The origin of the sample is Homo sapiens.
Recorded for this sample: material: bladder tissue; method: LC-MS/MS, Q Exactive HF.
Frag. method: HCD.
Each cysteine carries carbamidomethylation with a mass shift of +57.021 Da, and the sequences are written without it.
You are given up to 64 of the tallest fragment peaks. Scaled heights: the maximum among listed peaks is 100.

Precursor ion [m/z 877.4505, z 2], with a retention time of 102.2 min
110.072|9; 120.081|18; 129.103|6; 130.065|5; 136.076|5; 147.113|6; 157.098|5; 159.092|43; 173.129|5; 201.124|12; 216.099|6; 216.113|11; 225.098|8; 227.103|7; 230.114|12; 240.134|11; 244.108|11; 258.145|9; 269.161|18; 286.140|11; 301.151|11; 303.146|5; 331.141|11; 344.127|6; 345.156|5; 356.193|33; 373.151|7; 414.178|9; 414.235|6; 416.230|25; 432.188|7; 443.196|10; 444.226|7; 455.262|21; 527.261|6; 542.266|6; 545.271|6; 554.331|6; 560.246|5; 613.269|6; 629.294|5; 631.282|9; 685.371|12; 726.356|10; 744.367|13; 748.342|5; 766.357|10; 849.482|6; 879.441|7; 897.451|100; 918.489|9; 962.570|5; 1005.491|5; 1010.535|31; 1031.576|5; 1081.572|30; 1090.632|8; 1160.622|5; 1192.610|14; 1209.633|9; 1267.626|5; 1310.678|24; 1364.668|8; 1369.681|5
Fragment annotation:
269.161,y2 +HL
356.193,y3 +S
455.262,y4 +V
554.331,y5 +V
685.371,y6 +M
897.451,y8 +PD
1010.535,y9 +L
1081.572,y10 +A
1209.633,y11 +Q
1310.678,y12 +T
201.124,b2 +IS
258.145,b3 +G
444.226,b4 +W
545.271,b5 +T
744.367,b7 +QA
879.441,y8-H2O
1192.610,y11-NH3
240.134,b3-H2O
527.261,b5-H2O
726.356,b7-H2O
173.129,a2
416.230,a4
216.113,int GW-CO
225.098,int SH
230.114,int TQ
244.108,int GW
301.151,int TQA
331.141,int SGW
344.127,int PDM
345.156,int GWT
414.235,int TQAL
432.188,int SGWT
443.196,int PDMV
542.266,int PDMVV
629.294,int PDMVVS
110.072,immonium H
159.092,immonium W
Putative peptide: ISGWTQALPDMVVSHL
Posterior probability: 0.99
Modifications: none
Elemental formula: C79H124N20O23S
Calculated mass: 1752.8869 Da
Intensity explained: 75%
Bond coverage: 12 of 15
Source protein: Protein NDRG1 (NDRG1, Q92597)
Protein's organism: Homo sapiens
Precursor neutral mass: 1752.886 Da
Order not fixed by the main ion series: I1-S2, P9-D10, H15-L16